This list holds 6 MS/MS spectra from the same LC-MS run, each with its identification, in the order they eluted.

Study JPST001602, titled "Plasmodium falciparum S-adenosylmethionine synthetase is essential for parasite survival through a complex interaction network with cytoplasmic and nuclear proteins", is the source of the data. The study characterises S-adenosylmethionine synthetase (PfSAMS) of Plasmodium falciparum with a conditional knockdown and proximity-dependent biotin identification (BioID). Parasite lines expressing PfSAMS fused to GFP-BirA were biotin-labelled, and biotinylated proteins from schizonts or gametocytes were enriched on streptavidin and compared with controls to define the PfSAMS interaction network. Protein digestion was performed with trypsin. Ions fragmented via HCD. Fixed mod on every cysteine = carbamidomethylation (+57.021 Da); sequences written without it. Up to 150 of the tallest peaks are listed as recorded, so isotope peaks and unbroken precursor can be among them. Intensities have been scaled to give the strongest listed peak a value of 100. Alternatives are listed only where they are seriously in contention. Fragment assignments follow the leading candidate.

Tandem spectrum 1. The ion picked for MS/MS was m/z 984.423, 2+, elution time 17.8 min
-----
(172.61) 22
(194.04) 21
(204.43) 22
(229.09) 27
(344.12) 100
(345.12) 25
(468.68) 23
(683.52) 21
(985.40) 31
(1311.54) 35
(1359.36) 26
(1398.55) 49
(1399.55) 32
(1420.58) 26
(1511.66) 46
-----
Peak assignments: 1398.55 is y12, 229.09 is b2 +NN, 344.12 is b3 +D, 345.12 is b3+i, 1399.55 is y12+i
Rank 1: NNDIISNNNNNDYNSDK
How sure: 0.90
Not ruled out: none

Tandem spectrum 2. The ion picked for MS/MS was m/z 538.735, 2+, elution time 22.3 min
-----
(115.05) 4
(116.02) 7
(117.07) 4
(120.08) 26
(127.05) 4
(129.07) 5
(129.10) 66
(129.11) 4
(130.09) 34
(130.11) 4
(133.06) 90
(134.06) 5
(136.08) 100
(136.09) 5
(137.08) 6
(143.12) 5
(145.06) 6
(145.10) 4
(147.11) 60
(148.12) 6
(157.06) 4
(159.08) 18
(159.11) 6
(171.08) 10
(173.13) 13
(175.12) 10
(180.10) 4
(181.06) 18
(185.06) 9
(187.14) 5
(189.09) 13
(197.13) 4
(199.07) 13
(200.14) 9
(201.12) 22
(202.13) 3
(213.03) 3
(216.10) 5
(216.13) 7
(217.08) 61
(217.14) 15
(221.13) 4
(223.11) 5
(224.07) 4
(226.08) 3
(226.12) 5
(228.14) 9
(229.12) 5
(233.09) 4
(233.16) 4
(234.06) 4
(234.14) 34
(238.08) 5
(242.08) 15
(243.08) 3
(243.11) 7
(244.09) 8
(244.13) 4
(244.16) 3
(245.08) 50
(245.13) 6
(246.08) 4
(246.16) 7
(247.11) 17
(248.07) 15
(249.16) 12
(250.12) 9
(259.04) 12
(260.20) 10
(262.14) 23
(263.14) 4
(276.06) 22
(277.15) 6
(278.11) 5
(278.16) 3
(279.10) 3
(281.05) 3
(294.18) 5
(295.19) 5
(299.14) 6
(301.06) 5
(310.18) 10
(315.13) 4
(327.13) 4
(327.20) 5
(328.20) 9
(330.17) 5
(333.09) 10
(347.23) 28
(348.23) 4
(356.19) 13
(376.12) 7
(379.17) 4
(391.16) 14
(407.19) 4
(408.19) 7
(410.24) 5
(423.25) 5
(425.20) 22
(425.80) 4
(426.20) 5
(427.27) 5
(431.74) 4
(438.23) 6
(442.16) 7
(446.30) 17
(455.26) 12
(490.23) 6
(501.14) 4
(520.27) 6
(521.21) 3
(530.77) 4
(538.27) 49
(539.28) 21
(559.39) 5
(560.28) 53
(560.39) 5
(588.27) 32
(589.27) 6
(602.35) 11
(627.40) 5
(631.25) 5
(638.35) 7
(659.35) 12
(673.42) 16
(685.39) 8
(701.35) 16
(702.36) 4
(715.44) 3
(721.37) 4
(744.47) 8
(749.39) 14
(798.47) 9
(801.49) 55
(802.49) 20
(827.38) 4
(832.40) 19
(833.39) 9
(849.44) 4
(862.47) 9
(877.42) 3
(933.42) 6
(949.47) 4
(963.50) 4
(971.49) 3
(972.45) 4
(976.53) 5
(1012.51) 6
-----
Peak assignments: 147.11 is y1 +K, 262.14 is y2 +D, 425.20 is y3 +Y, 588.27 is y4 +Y, 701.35 is y5 +I, 245.08 is b2 +DE, 376.12 is b3 +M, 129.10 is y1-H2O, 130.09 is y1-NH3, 407.19 is y3-H2O, 217.08 is a2, 408.19 is MIY internal, 442.16 is YYD internal, 136.08 is Y immonium, 130.11 is y1-H2O+i, 137.08 is Y immonium+i, 148.12 is y1+i, 246.08 is b2+i, 263.14 is y2+i, 426.20 is y3+i, 589.27 is y4+i, 702.36 is y5+i
Rank 1: DEMIYYDK
How sure: 0.99
Not ruled out: none

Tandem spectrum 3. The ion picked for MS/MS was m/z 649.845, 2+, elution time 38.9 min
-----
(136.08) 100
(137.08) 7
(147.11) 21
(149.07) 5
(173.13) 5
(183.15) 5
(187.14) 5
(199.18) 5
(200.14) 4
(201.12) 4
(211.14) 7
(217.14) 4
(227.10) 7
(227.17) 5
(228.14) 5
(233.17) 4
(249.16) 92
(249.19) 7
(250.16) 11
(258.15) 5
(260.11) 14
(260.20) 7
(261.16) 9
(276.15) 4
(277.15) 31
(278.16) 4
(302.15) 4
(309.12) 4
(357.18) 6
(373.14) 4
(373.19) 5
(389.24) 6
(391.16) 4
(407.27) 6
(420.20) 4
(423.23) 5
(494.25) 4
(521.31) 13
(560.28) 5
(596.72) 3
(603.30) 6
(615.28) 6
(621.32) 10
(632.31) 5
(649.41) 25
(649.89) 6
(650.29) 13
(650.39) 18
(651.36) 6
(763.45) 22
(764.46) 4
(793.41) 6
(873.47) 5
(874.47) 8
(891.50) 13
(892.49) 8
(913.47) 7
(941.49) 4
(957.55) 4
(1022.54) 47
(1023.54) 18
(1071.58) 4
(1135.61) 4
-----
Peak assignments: 147.11 is y1 +K, 260.20 is y2 +L, 407.27 is y3 +F, 521.31 is y4 +N, 891.50 is y7 +QLE, 1022.54 is y8 +M, 1135.61 is y9 +I, 277.15 is b2 +YI, 874.47 is y7-NH3, 632.31 is b5-NH3, 249.16 is a2, 233.17 is FL-CO internal, 260.11 is MQ internal, 261.16 is FL internal, 373.19 is IMQ internal, 391.16 is ENF internal, 136.08 is Y immonium, 137.08 is Y immonium+i, 250.16 is a2+i, 278.16 is b2+i, 1023.54 is y8+i
Rank 1: YIMQLENFLK
How sure: 0.99
Not ruled out: none

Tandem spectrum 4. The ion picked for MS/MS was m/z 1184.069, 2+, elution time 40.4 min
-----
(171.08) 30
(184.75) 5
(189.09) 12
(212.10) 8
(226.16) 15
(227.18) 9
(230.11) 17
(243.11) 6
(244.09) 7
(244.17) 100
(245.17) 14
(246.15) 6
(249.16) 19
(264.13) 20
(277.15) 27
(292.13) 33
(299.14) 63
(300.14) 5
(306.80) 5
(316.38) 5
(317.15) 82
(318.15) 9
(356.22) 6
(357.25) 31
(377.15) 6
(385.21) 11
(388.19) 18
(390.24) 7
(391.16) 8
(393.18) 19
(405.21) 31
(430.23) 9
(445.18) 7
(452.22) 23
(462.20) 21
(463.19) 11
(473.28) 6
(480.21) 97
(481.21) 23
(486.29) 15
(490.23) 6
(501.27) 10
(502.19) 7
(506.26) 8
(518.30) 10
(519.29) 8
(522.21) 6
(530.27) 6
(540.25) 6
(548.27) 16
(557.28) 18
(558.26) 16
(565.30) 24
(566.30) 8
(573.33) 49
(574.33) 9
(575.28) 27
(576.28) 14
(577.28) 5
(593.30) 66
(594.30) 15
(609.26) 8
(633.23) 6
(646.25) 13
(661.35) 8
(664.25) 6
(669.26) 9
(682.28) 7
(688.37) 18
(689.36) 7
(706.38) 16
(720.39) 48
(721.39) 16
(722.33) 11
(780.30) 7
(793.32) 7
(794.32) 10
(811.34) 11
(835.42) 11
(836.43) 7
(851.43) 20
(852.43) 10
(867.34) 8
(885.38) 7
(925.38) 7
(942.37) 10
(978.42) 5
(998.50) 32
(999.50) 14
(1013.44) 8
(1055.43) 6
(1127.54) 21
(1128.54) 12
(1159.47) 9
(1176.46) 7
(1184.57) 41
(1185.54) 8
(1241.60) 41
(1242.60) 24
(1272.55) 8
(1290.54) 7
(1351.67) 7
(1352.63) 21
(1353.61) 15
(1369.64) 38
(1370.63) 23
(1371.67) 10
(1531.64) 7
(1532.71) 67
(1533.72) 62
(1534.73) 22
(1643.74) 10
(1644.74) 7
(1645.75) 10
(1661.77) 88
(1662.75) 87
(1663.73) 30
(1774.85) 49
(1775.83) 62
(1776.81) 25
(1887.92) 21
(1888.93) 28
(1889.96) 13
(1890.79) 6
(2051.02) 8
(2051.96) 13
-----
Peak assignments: 244.17 is y2 +PK, 357.25 is y3 +L, 486.29 is y4 +E, 573.33 is y5 +S, 720.39 is y6 +F, 851.43 is y7 +M, 1127.54 is y9 +EF, 1241.60 is y10 +N, 1532.71 is y12 +YQ, 1661.77 is y13 +E, 1774.85 is y14 +I, 1887.92 is y15 +L, 2051.02 is y16 +Y, 189.09 is b2 +ST, 317.15 is b3 +Q, 480.21 is b4 +Y, 593.30 is b5 +L, 706.38 is b6 +I, 835.42 is b7 +E, 998.50 is b8 +Y, 1369.64 is b11 +QNE, 226.16 is y2-H2O, 1643.74 is y13-H2O, 171.08 is b2-H2O, 299.14 is b3-H2O, 462.20 is b4-H2O, 463.19 is b4-NH3, 575.28 is b5-H2O, 576.28 is b5-NH3, 688.37 is b6-H2O, 689.36 is b6-NH3, 1352.63 is b11-NH3, 1776.81 is b14-H2O, 452.22 is a4, 565.30 is a5, 212.10 is TQ-H2O internal, 227.18 is LI internal, 230.11 is TQ internal, 243.11 is QN internal, 244.09 is NE internal, 249.16 is YL-CO internal, 264.13 is QY-CO internal, 277.15 is YL internal, 292.13 is QY internal, 356.22 is LIE internal, 390.24 is YLI internal, 391.16 is NEF internal, 393.18 is TQY internal, 405.21 is QYL internal, 506.26 is TQYL internal, 518.30 is QYLI internal, 245.17 is y2+i, 300.14 is b3-H2O+i, 318.15 is b3+i, 481.21 is b4+i, 566.30 is a5+i, 574.33 is y5+i, 577.28 is b5-NH3+i, 594.30 is b5+i, 721.39 is y6+i, 836.43 is b7+i, 852.43 is y7+i, 999.50 is b8+i, 1128.54 is y9+i, 1242.60 is y10+i, 1370.63 is b11+i, 1533.72 is y12+i, 1644.74 is y13-H2O+i, 1645.75 is y13-H2O+2i, 1888.93 is y15+i
Rank 1: STQYLIEYQNEFMFSELPK
How sure: 0.99
Not ruled out: none

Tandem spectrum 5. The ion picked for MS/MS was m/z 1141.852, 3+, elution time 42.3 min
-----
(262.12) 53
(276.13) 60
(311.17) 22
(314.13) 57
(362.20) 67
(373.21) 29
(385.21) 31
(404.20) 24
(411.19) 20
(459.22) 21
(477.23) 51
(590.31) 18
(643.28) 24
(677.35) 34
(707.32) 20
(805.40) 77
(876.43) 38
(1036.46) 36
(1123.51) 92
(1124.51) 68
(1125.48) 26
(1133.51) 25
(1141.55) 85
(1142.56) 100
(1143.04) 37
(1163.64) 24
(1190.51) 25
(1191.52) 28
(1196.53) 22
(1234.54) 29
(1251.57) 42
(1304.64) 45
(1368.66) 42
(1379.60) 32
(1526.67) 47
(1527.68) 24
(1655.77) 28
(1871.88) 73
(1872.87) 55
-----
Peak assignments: 362.20 is y4, 477.23 is y5 +D, 590.31 is y6 +I, 677.35 is y7 +S, 805.40 is y9 +GA, 876.43 is y10 +A, 1036.46 is y11 +C, 1123.51 is y12 +S, 1251.57 is y13 +Q, 1379.60 is y14 +Q, 1526.67 is y15 +F, 262.12 is b2 +FN, 1190.51 is b11, 459.22 is y5-H2O, 1234.54 is y13-NH3, 276.13 is FQ internal, 1124.51 is y12+i, 1191.52 is b11+i, 1527.68 is y15+i
Rank 1: FNVGEATDCPVFDGLFQFQQSCAGASIDGASK
How sure: 0.90
Not ruled out: none

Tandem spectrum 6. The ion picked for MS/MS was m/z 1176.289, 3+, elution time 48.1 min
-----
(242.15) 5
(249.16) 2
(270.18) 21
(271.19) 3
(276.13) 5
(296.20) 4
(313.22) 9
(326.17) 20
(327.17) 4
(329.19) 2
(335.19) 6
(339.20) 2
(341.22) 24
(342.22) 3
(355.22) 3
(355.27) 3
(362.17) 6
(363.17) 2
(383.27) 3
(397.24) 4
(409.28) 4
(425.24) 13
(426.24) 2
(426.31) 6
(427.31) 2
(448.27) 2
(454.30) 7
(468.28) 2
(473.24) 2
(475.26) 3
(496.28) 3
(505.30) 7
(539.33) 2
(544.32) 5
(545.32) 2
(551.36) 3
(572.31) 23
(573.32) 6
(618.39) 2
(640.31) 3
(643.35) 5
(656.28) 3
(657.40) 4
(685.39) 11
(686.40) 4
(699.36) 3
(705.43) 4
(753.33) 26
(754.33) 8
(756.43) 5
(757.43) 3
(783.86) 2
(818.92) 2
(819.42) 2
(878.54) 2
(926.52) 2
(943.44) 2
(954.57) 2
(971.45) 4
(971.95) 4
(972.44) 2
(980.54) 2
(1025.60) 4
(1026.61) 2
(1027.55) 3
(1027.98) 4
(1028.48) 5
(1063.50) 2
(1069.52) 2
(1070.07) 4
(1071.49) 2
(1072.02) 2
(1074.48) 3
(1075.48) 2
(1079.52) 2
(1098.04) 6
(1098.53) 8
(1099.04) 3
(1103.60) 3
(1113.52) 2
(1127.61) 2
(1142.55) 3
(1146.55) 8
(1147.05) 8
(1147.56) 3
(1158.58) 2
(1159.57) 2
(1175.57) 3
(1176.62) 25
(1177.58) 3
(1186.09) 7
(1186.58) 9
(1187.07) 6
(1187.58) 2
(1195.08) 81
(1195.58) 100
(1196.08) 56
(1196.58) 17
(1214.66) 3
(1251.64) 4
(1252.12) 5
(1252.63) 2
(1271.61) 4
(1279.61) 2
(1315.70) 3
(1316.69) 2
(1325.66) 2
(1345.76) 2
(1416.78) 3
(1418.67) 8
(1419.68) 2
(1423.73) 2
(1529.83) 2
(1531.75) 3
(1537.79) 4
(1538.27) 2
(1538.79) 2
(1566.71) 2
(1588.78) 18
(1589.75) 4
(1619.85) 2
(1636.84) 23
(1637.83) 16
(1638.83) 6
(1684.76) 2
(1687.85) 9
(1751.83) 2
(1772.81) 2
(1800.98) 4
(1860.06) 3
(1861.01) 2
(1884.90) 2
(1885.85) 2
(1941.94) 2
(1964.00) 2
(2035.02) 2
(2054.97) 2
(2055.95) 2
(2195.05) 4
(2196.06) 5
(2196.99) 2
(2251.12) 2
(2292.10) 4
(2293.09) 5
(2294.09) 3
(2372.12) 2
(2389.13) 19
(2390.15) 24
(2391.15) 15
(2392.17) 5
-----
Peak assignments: 335.19 is y3 +STK, 448.27 is y4 +I, 505.30 is y5 +G, 618.39 is y6 +L, 705.43 is y7 +S, 980.54 is y9 +FQ, 1127.61 is y10 +F, 1214.66 is y11 +S, 1315.70 is y12 +T, 1636.84 is y15 +PSH, 818.92 is y15^2, 1751.83 is y16 +D, 1069.52 is y20^2, 2195.05 is y21 +G, 1098.04 is y21^2, 2292.10 is y22 +P, 1146.55 is y22^2, 2389.13 is y23 +P, 1195.08 is y23^2, 1251.64 is y24^2 +I, 270.18 is b3 +LGV, 383.27 is b4 +I, 454.30 is b5 +A, 551.36 is b6 +P, 878.54 is b9 +IDV, 1025.60 is b10 +F, 2372.12 is y23-NH3, 1186.09 is y23-H2O^2, 1531.75 is b30-NH3^2, 355.27 is a4, 426.31 is a5, 326.17 is PID internal, 341.22 is GVIA internal, 362.17 is DVF internal, 425.24 is PIDV internal, 475.26 is IDVF internal, 572.31 is PIDVF internal, 685.39 is PIDVFI internal, 271.19 is b3+i, 327.17 is PID internal+i, 342.22 is GVIA internal+i, 426.24 is PIDV internal+i, 427.31 is a5+i, 573.32 is PIDVF internal+i, 686.40 is PIDVFI internal+i, 819.42 is y15^2+i, 1026.61 is b10+i, 1147.05 is y22^2+i, 1147.56 is y22^2+2i, 1195.58 is y23^2+i, 1196.08 is y23^2+2i, 1196.58 is y23^2+3i, 1316.69 is y12+i, 1637.83 is y15+i, 1638.83 is y15+2i, 2196.06 is y21+i, 2293.09 is y22+i, 2294.09 is y22+2i, 2390.15 is y23+i, 2391.15 is y23+2i, 2392.17 is y23+3i
Rank 1: LGVIAPIDVFIPPGPTGMDPSHTSFFQSLGISTK
How sure: 0.99
Not ruled out: none
Looks chimeric with: FQSSAVM(ox)ALQEASEAYLVGLFEDTNLCAIHAK (3+), giving 276.13 is b2, 363.17 is b3, 539.33 is y5, 1079.52 is b10, 1271.61 is y11, 1279.61 is b12, 1418.67 is y12, 1566.71 is b15, 1588.78 is y14, 1687.85 is y15, 1941.94 is b18, 1964.00 is y17, 2251.12 is y20